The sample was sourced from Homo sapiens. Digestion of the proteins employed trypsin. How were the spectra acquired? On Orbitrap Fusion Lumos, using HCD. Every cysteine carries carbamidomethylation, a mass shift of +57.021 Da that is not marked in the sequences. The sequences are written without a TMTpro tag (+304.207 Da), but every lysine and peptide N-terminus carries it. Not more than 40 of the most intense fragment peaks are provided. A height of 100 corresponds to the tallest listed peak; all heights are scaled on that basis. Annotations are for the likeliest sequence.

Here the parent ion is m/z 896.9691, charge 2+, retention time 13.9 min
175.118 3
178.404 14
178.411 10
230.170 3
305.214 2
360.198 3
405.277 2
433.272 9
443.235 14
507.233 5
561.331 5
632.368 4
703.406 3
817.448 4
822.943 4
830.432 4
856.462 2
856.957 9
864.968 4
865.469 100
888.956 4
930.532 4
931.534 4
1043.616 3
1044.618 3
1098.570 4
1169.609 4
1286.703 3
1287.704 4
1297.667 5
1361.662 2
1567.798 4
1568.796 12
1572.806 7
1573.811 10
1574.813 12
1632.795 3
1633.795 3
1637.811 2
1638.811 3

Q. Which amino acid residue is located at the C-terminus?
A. R = arginine.

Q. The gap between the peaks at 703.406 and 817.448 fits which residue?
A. The peaks are 114.042 apart, matching asparagine (N) with residue mass 114.043.

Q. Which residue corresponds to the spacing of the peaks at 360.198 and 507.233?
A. Spacing 147.035 -> methionine (M) with oxidation, residue mass 147.035.

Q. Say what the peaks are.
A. 175.12 (y1), 360.20 (y3), 507.23 (y4), 433.27 (b1), 561.33 (b2), 632.37 (b3), 703.41 (b4), 817.45 (b5), 930.53 (b6), 1043.62 (b7), 1286.70 (b9), 443.24 (y4-64), 405.28 (a1), 864.97 (parent-64^2), 305.21 (intact tag), 931.53 (b6 M+1), 1044.62 (b7 M+1)

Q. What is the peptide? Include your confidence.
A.
- QQAANLLQDM(ox)GQR, confident